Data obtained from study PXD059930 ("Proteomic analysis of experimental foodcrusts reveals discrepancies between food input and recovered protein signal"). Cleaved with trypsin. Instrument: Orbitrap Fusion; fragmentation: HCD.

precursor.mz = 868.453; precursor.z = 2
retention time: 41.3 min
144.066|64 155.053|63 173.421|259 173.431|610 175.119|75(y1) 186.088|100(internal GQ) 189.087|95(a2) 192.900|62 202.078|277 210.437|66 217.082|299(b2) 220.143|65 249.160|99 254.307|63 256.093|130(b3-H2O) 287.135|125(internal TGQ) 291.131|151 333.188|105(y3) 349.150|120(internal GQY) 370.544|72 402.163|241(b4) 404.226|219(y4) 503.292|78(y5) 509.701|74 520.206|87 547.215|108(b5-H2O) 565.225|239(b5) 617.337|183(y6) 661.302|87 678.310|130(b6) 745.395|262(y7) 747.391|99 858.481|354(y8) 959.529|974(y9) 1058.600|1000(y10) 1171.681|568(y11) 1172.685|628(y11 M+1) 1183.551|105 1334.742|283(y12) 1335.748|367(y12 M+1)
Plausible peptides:
  DTGQYIVTLQNVAGTR 99%
Mods: none | Monoisotopic mass: 1734.8901 Da | Share of listed intensity explained: 74% | Bond coverage: 12 of 15 | Measured neutral mass: 1734.891 Da